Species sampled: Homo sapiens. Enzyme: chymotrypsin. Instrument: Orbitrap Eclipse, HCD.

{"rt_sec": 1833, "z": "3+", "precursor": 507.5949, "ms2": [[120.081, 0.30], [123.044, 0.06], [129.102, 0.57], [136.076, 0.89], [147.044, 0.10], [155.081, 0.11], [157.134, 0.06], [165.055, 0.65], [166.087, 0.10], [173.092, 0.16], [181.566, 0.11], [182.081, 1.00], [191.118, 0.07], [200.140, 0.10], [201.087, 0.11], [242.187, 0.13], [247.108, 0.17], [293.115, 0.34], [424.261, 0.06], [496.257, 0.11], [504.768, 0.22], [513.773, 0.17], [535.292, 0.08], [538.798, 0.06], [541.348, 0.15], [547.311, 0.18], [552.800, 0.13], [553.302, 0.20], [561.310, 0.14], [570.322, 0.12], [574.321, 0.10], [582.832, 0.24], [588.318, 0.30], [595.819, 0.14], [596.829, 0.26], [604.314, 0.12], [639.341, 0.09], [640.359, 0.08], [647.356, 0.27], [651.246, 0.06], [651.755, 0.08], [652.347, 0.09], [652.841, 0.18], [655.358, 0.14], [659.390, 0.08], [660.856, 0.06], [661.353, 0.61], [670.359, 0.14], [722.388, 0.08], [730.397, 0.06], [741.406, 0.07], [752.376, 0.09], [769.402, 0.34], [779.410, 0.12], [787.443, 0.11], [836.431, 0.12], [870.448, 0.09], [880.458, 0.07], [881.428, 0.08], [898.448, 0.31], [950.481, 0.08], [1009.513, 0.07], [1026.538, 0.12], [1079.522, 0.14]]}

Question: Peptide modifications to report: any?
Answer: None.

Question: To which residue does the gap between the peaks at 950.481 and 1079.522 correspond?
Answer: The match is glutamate (E): gap 129.041, residue mass 129.043.

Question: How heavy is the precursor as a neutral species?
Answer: M = (m/z − 1.00728) × 3 = 1519.763 Da.

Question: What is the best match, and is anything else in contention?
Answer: EALKENGGARLAEY
Confidence: secure
Also possible: none in contention

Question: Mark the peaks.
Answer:
136.076,Y immonium
173.092,a2
182.081,y1
201.087,b2
242.187,internal LK
293.115,y2-18
424.261,b4-18
504.768,b10-18^2
513.773,b10^2
553.302,b5-18
561.310,b11-18^2
570.322,b11^2
596.829,b12-18^2
604.314,y11^2
652.347,y12-17^2
660.856,y12^2
661.353,b13-18^2
670.359,b13^2
722.388,y6
779.410,y7
836.431,y8
870.448,b9
950.481,y9
1009.513,b10-17
1026.538,b10
1079.522,y10